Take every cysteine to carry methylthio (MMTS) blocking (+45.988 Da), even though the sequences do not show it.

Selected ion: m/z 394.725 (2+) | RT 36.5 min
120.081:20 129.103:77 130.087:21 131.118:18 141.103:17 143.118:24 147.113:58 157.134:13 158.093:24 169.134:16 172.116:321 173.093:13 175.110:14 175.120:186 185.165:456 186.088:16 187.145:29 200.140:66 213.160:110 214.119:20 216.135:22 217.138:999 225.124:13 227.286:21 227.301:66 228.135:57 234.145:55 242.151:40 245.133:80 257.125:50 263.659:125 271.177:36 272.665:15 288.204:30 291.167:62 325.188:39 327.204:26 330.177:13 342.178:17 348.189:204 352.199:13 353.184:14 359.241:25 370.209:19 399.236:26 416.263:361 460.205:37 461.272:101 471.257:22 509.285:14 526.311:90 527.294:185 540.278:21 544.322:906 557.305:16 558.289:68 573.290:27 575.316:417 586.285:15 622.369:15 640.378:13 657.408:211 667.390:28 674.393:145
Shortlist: {"MIQGAIR": 0.99}
Calculated mass: 787.4374 Da
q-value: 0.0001
Order not fixed by the main ion series: none
Ion assignments:
120.081 20 ?
129.103 77 ?
130.087 21 ?
131.118 18 ?
141.103 17 ?
143.118 24 ?
147.113 58 ?
157.134 13 ?
158.093 24 y(1)-NH3
169.134 16 ?
172.116 321 ?
173.093 13 ?
175.110 14 ?
175.120 186 y(1)
185.165 456 ?
186.088 16 internal QG
187.145 29 ?
200.140 66 ?
213.160 110 ?
214.119 20 ?
216.135 22 ?
217.138 999 a(2)
225.124 13 ?
227.286 21 ?
227.301 66 ?
228.135 57 ?
234.145 55 ?
242.151 40 internal IQ
245.133 80 b(2)
257.125 50 internal QGA
263.659 125 ?
271.177 36 y(2)-NH3
272.665 15 y(5)²⁺
288.204 30 y(2)
291.167 62 ?
325.188 39 ?
327.204 26 ?
330.177 13 ?
342.178 17 ?
348.189 204 ?
352.199 13 ?
353.184 14 ?
359.241 25 y(3)
370.209 19 internal IQGA
399.236 26 y(4)-NH3
416.263 361 y(4)
460.205 37 ?
461.272 101 ?
471.257 22 ?
509.285 14 ?
526.311 90 ?
527.294 185 y(5)-NH3
540.278 21 ?
544.322 906 y(5)
557.305 16 ?
558.289 68 ?
573.290 27 ?
575.316 417 ?
586.285 15 ?
622.369 15 ?
640.378 13 y(6)-NH3
657.408 211 y(6)
667.390 28 ?
674.393 145 ?

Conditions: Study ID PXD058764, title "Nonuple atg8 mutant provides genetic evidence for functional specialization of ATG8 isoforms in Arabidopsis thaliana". The sample originates from Arabidopsis thaliana. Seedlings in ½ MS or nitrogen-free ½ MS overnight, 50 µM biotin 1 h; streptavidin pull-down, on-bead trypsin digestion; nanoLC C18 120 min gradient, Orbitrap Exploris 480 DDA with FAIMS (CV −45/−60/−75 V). Cleavage enzyme: trypsin. Setup: Orbitrap Exploris 480, HCD.